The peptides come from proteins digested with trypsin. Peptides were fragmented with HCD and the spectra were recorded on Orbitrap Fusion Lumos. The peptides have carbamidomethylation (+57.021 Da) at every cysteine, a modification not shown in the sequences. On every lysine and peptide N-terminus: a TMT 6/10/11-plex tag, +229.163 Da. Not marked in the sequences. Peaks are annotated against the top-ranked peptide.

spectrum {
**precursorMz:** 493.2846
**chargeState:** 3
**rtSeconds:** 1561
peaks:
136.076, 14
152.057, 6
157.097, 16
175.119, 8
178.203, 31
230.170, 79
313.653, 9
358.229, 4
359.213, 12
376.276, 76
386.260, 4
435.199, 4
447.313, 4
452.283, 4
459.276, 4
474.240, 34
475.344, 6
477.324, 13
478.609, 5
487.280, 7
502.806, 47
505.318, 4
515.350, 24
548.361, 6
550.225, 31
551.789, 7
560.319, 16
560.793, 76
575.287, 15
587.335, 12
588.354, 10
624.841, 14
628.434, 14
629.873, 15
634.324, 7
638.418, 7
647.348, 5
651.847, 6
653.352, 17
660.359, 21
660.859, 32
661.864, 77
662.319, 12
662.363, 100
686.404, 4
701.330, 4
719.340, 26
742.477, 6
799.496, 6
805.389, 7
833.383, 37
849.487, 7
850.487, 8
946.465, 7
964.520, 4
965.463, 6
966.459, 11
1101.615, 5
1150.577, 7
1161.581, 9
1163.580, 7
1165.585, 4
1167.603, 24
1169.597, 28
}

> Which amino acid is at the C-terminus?
Residue: lysine (K).

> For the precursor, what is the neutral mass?
1476.832 Da = 3 × (m/z − 1.00728).

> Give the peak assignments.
{"376.276": "y1+", "452.283": "y6++", "502.806": "y7++", "560.319": "y8++", "359.213": "b1+", "474.240": "b2+", "575.287": "b3+", "662.319": "b4+", "719.340": "b5+", "833.383": "b6+", "946.465": "b7+", "551.789": "b8++", "515.350": "y2-NH3+", "628.434": "y3-NH3+", "742.477": "y4-NH3+", "799.496": "y5-NH3+", "1101.615": "y8-H2O+", "701.330": "b5-H2O+", "634.324": "a4+", "805.389": "a6+", "487.280": "p-H2O+++", "230.170": "tag ion"}

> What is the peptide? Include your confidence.
EDTSGNLRK
Probability: 0.99
Other candidates: -